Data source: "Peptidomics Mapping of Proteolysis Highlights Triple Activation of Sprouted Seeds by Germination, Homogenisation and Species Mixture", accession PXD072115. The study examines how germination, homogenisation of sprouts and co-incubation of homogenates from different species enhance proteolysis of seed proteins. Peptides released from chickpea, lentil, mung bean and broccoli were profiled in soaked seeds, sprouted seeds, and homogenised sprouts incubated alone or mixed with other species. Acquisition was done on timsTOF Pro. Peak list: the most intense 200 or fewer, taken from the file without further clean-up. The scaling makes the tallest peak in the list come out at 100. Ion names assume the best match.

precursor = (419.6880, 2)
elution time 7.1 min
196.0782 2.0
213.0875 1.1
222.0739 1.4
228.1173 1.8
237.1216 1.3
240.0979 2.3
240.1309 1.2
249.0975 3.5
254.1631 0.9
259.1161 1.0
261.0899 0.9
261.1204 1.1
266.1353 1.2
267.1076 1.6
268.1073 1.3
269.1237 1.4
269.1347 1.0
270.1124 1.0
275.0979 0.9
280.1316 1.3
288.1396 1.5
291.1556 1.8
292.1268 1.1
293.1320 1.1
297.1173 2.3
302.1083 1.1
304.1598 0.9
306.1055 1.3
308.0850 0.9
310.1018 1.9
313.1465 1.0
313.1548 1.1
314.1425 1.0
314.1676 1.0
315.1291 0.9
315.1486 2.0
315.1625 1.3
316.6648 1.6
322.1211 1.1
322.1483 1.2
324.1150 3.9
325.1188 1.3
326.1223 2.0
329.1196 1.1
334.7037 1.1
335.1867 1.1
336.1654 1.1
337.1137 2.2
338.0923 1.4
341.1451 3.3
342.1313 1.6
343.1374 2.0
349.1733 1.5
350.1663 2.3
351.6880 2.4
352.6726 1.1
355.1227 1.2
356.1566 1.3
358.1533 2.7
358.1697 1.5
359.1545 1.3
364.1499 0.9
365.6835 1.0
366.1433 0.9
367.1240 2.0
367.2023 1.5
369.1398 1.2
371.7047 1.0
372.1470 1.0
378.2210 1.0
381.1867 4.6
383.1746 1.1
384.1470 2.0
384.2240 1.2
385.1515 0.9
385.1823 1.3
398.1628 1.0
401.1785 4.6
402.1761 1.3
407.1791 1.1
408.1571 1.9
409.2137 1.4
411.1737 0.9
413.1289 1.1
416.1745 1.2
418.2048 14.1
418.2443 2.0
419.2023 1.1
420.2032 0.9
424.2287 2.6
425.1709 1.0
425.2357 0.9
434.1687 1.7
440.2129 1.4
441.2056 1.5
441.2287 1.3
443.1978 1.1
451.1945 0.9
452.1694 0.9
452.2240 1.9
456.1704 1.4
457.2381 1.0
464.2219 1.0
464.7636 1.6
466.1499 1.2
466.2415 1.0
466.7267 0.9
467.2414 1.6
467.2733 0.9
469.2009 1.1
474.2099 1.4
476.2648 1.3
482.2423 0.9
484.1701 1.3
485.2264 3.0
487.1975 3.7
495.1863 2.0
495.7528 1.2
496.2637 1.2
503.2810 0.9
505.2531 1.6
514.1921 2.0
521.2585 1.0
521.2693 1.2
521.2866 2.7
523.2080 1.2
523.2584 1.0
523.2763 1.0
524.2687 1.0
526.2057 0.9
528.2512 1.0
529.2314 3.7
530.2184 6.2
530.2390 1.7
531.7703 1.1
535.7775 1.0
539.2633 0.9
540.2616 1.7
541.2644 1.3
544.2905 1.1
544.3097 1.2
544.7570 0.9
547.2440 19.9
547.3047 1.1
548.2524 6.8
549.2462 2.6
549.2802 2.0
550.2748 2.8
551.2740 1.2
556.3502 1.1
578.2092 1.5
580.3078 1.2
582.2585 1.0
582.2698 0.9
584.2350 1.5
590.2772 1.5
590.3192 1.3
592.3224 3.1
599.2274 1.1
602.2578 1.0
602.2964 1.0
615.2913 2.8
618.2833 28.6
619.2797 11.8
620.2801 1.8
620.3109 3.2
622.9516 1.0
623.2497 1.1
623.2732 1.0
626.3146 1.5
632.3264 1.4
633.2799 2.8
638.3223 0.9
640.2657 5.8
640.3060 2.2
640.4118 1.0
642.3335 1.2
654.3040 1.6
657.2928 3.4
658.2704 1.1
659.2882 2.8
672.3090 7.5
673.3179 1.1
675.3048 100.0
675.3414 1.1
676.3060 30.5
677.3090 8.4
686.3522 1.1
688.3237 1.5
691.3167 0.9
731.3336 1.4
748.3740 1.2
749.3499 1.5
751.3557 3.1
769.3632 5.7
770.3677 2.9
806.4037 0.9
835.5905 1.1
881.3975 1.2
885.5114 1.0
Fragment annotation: b3 292.1268; AEN-H2O internal 297.1173; y2 304.1598; AEN internal 315.1291; y3-NH3 401.1785; parent-NH3(2+) 411.1737; y4-H2O 529.2314; y4-NH3 530.2184; y4-H2O iso1 530.2390; y4 547.2440; y4 iso1 548.2524; y5 618.2833; y6-H2O 657.2928; y6-NH3 658.2704; y6 675.3048; y6 iso1 676.3060; y6 iso2 677.3090
Sequences that fit:
  YGAENER, probability 98%
Mods: none; Calculated monoisotopic mass: 837.3617 Da; Error: -0.3 ppm; Matched intensity: 42%; Bonds covered: 4 of 6; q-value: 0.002; Protein match: Seed biotin-containing protein SBP65 (LOC101504303, A0A1S2XET4); Taxon: Cicer arietinum; Peptide ends: one end was not made by the enzyme